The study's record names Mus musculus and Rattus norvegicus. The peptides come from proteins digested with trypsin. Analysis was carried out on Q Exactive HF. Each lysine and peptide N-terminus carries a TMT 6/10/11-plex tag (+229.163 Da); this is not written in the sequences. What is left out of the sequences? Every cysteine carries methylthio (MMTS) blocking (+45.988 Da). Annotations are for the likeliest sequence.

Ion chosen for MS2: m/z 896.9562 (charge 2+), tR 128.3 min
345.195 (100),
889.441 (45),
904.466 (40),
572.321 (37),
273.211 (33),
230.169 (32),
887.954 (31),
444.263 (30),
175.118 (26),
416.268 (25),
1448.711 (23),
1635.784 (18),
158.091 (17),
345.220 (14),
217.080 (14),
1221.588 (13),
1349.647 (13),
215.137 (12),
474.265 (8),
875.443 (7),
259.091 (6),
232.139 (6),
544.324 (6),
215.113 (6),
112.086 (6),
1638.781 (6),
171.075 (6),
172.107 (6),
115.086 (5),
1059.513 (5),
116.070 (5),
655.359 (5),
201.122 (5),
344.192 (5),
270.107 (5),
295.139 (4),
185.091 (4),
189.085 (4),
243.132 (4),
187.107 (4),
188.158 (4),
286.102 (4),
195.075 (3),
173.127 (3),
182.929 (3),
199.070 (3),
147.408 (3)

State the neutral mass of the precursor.
Multiplying (m/z − 1.00728) by 2 gives a neutral mass of 1791.898 Da.

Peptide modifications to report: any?
No modifications to list.

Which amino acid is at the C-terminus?
Arginine, written R.

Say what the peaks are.
R-17 immonium 112.086
y1-17 158.091
int. TS-18 171.075
int. SI-28 173.127
y1 175.118
int. TS 189.085
int. TD-18 199.070
int. SI 201.122
y2-17 215.113
int. IE-28 215.137
int. TD 217.080
tag ion 230.169
y2 232.139
int. IE 243.132
int. EE 259.091
b1 345.195
y3 345.220
a2 416.268
b2 444.263
y4 474.265
a3 544.324
b3 572.321
b4-18 655.359
precursor-18^2+ 887.954
b6 889.441
y8 904.466
b8-18 1059.513
y11 1221.588
y12 1349.647

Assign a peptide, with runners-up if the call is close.
DVQTTDTSIEELGR
Est. probability: 0.99